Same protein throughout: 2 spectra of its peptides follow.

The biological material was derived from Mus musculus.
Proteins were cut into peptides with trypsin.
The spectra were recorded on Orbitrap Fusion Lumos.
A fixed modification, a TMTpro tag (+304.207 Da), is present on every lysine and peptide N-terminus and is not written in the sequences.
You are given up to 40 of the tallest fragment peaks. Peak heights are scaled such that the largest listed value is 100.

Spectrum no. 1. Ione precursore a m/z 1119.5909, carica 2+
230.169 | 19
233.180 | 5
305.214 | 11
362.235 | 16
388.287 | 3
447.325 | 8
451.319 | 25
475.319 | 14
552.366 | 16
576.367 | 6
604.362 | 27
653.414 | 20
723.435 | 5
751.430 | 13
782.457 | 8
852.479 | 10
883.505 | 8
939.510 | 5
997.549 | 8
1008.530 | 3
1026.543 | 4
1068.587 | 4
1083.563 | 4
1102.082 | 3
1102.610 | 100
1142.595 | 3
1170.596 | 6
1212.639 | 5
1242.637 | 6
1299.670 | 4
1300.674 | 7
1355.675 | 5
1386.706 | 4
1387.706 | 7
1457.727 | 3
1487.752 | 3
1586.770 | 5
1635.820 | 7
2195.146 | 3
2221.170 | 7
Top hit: GLEFTSSGSANTETTK
Confidence: 0.99
Peak labels:
604.362	b3
451.319	y1
653.414	y3
552.366	y2
362.235	b1
475.319	b2
751.430	b4
305.214	whole tag
852.479	b5
997.549	y6
447.325	a2
782.457	y4
883.505	y5
576.367	a3
1170.596	b9
939.510	b6
723.435	a4
1212.639	y9
1355.675	b11
1026.543	b7
1068.587	y7
1299.670	y10
1386.706	y11
1083.563	b8
1487.752	y12
1008.530	b7-H2O
1142.595	a9

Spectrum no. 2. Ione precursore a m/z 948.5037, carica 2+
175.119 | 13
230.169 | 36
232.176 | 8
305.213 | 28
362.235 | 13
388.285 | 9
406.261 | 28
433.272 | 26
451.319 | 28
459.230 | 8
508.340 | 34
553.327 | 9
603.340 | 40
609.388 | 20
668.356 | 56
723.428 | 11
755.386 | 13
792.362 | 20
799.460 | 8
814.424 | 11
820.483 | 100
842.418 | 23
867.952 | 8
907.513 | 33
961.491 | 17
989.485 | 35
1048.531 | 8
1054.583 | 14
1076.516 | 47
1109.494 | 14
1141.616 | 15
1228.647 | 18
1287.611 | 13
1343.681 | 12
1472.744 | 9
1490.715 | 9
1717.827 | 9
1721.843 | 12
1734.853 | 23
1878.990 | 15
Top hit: TFDSSFSPNTGK
Confidence: 0.99
Peak labels:
820.483	y5
668.356	b3
1076.516	b7
989.485	b6
508.340	y2
907.513	y6
305.213	whole tag
406.261	b1
451.319	y1
842.418	b5
609.388	y3
1228.647	y9
961.491	a6
1141.616	y8
1054.583	y7
755.386	b4
1287.611	b9
1343.681	y10
814.424	a5
723.428	y4
1472.744	y11-H2O
553.327	b2
1048.531	a7

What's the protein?
Non-selective voltage-gated ion channel VDAC1 (Vdac1, Q60932).

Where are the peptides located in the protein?
GLEFTSSGSANTETTK (51-66), TFDSSFSPNTGK (111-122).

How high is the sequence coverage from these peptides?
Coverage by residue: 28 of 296 (9%).